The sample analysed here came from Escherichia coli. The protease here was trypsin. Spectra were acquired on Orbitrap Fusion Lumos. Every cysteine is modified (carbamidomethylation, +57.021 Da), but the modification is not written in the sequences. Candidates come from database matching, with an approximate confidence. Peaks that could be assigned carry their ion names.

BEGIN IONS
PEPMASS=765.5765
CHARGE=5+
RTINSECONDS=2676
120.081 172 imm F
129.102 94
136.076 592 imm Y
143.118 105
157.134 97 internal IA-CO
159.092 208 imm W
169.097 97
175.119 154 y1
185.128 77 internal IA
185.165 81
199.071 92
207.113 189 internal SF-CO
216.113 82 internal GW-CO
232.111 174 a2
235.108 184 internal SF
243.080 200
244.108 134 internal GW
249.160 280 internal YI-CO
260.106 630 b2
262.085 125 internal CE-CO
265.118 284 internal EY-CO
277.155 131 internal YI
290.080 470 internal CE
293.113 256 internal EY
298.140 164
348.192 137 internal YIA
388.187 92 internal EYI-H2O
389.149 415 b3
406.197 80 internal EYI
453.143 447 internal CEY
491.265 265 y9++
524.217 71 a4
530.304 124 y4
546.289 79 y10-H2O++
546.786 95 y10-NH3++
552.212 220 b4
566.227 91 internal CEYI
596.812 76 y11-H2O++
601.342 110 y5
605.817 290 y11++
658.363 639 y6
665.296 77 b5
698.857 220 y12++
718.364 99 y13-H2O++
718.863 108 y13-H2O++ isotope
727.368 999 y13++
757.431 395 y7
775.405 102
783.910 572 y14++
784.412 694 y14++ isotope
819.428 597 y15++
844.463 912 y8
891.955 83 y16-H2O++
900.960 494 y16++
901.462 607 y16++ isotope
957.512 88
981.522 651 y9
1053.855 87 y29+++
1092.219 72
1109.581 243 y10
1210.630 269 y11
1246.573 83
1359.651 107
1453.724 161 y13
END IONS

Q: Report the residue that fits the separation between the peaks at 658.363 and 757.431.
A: For a gap of 99.068, the match is valine (V), with residue mass 99.068.

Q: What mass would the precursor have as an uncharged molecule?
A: Neutral mass: 3822.846 Da; formula: (m/z − 1.00728) × 5.

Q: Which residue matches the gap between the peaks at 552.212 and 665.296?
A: The gap comes to 113.084. The residue that fits is leucine or isoleucine (L/I), residue mass 113.084.

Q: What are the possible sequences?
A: VCEYIAETSAHDKTASFLYALGWTQHSVGAQNIR (prob. 99%)

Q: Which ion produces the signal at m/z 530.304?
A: The ion observed at m/z 530.304 is y4. It represents the last 4 residues (QNIR), charge 1+.

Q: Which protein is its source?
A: Formate dehydrogenase-O major subunit (fdoG, P32176), residues 390 to 423.

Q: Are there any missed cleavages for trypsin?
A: Cleavage did not occur after K13; the total is 1.

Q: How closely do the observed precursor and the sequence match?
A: Taking 765.5758 as the calculated m/z, the error equals +1.0 ppm.